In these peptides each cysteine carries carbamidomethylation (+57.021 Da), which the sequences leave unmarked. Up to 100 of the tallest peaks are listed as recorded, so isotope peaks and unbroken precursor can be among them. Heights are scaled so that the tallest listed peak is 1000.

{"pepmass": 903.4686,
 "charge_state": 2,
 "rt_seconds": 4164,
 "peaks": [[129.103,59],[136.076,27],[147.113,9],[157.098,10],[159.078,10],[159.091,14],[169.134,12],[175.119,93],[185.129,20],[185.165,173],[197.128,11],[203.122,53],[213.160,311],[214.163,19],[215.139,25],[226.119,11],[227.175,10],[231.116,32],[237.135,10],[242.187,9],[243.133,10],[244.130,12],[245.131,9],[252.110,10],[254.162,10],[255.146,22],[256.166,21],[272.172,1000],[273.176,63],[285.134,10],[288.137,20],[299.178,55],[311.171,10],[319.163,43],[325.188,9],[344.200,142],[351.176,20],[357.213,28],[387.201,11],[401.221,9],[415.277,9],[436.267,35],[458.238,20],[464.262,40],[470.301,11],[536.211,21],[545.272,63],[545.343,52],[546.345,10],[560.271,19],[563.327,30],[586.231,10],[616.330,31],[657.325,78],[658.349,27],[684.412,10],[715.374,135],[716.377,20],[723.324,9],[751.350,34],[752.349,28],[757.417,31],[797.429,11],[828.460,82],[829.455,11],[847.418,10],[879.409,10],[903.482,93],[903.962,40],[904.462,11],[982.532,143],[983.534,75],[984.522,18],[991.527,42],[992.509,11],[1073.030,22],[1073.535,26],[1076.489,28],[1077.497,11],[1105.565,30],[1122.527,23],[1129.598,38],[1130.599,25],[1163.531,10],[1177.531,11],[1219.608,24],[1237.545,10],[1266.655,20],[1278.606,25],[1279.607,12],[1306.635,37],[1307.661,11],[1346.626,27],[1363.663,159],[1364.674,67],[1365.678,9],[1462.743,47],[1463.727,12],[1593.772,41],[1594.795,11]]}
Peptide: VIMVGSNNYLGLSADPR
Confidence: 99%
Modifications: none; Formula: C78H128N22O25S; Theoretical neutral mass: 1804.9142 Da; Error: +4.7 ppm; Explained intensity: 66%; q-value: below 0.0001; From protein: Aminotransferase, class II (MXAN_3748, Q1D5Z3); Location: 45-61; Observed mass: 1804.923 Da
Fragment ions:
175.119: y1+
272.172: y2+
387.201: y3+
458.238: y4+
545.272: y5+
658.349: y6+
715.374: y7+
828.460: y8+
991.527: y9+
1105.565: y10+
1219.608: y11+
1306.635: y12+
1363.663: y13+
1462.743: y14+
1593.772: y15+
213.160: b2+
344.200: b3+
254.162: y2-H2O+
255.146: y2-NH3+
1346.626: y13-NH3+
185.165: a2+
129.103: int VG-CO
157.098: int VG
159.078: int SA
203.122: int MV-CO
226.119: int VGS-H2O
231.116: int MV
244.130: int VGS
245.131: int IM
288.137: int MVG
401.221: int IMVG
136.076: imm. Y
214.163: b2+ iso1
273.176: y2+ iso1
716.377: y7+ iso1
1364.674: y13+ iso1
1365.678: y13+ iso2
Apparently also in the isolation window: IVNHVYAWGSGGTVHFPQPDGTLVR [z=3] - b4+ 464.262, y5+ 545.343, b5+ 563.327, y7+ 757.417, b7+ 797.429, y9+ 982.532, y10+ 1129.598, y11+ 1266.655

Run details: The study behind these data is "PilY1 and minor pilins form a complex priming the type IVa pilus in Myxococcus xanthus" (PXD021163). Source organism: Myxococcus xanthus DK 1622. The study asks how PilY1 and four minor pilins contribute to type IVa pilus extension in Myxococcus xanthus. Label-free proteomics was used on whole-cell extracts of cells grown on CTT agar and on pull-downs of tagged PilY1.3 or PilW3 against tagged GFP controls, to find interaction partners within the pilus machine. Conditions of this sample: strain: DK1622 derivative. The peptides come from proteins digested with trypsin. Source instrument: Q Exactive.